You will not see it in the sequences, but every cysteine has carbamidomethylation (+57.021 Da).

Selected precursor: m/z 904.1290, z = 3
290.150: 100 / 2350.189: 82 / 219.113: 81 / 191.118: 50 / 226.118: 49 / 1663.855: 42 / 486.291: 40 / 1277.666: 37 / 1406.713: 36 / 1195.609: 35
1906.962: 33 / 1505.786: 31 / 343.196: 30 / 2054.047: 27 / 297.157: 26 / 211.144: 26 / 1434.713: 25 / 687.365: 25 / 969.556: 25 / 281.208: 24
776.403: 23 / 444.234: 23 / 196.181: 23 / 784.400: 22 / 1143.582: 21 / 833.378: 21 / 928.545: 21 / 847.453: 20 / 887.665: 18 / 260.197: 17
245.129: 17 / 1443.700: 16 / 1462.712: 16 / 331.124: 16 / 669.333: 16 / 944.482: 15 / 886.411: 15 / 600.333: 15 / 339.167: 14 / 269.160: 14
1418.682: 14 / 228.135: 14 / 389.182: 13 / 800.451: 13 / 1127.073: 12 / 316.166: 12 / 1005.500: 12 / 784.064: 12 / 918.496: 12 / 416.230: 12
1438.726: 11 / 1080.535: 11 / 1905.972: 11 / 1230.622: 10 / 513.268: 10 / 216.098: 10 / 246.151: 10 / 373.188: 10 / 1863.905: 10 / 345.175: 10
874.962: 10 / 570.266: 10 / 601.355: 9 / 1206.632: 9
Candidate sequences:
1. AFAAPGAAFGSVSAVEAYDKLSNPELK, very high, 99%
Formula: C123H188N30O39; Calculated monoisotopic mass: 2709.3650 Da; Precursor mass error: +0.1 ppm; Explained intensity: 52%; Bonds covered: 17 of 26; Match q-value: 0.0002; Protein match: Rhodanese domain-containing protein (LOC112287651, A9SUK7); Position in protein: 140-166; Observed mass: 2709.365 Da; Order taken from the database: A1-F2, G6-A8, G10-V12, S13-A14, Y18-D19, P24-E25, L26-K27
Ion assignments: 191.118 (a2); 219.113 (b2); 226.118 (APG internal); 260.197 (y2); 290.150 (b3); 297.157 (AAPG internal); 345.175 (SVSA internal); 486.291 (y4); 600.333 (y5); 687.365 (y6); 800.451 (y7); 928.545 (y8); 1127.073 (y22^2); 1206.632 (y10); 1277.666 (y11); 1406.713 (y12); 1505.786 (y13); 1663.855 (y15); 1906.962 (y18); 2054.047 (y19); 2350.189 (y23)

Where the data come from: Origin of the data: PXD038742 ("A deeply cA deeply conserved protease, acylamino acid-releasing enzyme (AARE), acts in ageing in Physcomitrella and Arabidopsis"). Sample conditions: organism: Physcomitrella patens. The proteins were cleaved with trypsin. Analysis was carried out on Q Exactive.